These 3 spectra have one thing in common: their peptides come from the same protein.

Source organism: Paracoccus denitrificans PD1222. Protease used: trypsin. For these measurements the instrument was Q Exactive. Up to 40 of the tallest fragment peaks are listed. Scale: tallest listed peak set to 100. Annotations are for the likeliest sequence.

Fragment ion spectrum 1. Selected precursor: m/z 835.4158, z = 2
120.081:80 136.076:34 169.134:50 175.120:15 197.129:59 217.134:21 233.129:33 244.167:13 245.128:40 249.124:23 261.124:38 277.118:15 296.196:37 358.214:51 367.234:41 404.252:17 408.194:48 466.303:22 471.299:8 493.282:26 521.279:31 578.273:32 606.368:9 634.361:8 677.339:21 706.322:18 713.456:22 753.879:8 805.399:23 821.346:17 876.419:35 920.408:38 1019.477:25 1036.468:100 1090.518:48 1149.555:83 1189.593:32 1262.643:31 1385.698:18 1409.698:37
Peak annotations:
175.12  y1
578.27  y5
677.34  y6
805.40  y7
1036.47  y9
1262.64  y11
1409.70  y12
753.88  y13++
261.12  b2
408.19  b3
521.28  b4
634.36  b5
245.13  y2-NH3
233.13  a2
493.28  a4
606.37  a5
358.21  PFL internal
471.30  PFLL internal
120.08  immonium F
136.08  immonium Y
Match: YPFLLC[Carbamidomethyl]AQVGC[Carbamidomethyl]VSR (near certain)

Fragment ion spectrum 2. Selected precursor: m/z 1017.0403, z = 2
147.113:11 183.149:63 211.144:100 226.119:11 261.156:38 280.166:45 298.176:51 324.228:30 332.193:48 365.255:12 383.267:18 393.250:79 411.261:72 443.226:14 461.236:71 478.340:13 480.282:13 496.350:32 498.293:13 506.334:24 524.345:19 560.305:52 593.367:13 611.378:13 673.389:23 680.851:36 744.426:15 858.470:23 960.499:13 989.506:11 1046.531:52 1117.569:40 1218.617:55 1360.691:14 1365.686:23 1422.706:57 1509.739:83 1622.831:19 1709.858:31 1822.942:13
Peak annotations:
147.11  y1
261.16  y2
332.19  y3
461.24  y4
560.31  y5
673.39  y6
744.43  y7
858.47  y8
989.51  y9
1046.53  y10
1117.57  y11
1218.62  y12
1365.69  y13
1422.71  y14
1509.74  y15
1622.83  y16
1709.86  y17
1822.94  y18
960.50  y19++
211.14  b2
324.23  b3
411.26  b4
524.35  b5
611.38  b6
1360.69  b14
443.23  y4-H2O
393.25  b4-H2O
506.33  b5-H2O
593.37  b6-H2O
183.15  a2
383.27  a4
496.35  a5
280.17  PLS-H2O internal
298.18  PLS internal
498.29  PLSLS internal
Match: LPLSLSGFTAGMNALVEANK (near certain)

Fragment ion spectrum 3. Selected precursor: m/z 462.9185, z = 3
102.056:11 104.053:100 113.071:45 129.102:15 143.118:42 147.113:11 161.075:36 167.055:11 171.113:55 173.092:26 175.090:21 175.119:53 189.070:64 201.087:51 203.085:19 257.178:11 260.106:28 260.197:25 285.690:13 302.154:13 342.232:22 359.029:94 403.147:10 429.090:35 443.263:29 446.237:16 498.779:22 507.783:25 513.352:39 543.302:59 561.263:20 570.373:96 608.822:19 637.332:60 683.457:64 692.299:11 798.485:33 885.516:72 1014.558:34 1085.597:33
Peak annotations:
175.12  y1
513.35  y4
257.18  y4++
570.37  y5
285.69  y5++
683.46  y6
342.23  y6++
798.49  y7
885.52  y8
443.26  y8++
1014.56  y9
507.78  y9++
1085.60  y10
543.30  y10++
608.82  y11++
637.33  y12++
171.11  b2
302.15  b3
498.78  y9-H2O++
143.12  a2
161.08  GM-CO internal
173.09  AE-CO internal
175.09  MA-CO internal
189.07  GM internal
201.09  AE internal
203.09  MA internal
260.11  GMA internal
403.15  AESD internal
102.06  immonium E
104.05  immonium M
Match: IGMAESDLGPLKR (near certain)

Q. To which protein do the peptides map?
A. Invasion associated locus B family protein (Pden_1381, A1B1T8).

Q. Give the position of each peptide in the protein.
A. YPFLLCAQVGCVSR (178-191), IGMAESDLGPLKR (192-204), LPLSLSGFTAGMNALVEANK (225-244).

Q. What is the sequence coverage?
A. The sequence coverage is 47 of 262 residues, equal to 18%.